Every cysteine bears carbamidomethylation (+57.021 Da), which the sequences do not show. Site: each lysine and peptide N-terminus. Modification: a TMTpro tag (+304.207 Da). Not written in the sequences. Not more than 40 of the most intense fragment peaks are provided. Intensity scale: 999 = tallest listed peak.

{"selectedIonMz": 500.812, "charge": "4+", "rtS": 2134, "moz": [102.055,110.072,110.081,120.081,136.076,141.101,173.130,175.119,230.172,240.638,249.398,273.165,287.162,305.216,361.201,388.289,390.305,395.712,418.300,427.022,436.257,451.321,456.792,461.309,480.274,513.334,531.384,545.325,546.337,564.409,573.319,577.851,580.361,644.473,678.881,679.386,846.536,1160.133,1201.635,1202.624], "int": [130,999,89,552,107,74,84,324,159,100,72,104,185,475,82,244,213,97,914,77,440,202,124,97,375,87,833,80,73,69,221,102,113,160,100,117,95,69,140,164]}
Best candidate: LILSDELKPAHR, 99%
Modifications: only the fixed ones | Share of listed intensity explained: 59% | Organism: Mus musculus | Neutral mass: 1999.219 Da | Residues the ladder does not order: S4-D5, P9-H11
Peak assignments:
175.119	y1
480.274	y4
240.638	y4^2+
456.792	y5^2+
513.334	y6^2+
577.851	y7^2+
678.881	y9^2+
418.300	b1
531.384	b2
644.473	b3
846.536	b5
390.305	a1
102.055	Imm-E
110.072	Imm-H
305.216	intact tag
679.386	y9^2+ M+1

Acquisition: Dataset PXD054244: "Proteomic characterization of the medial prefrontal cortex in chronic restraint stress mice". The sample under study is from Mus musculus. The sample: material: medial prefrontal cortex. The digesting enzyme was trypsin. Instrument | Orbitrap Fusion Lumos.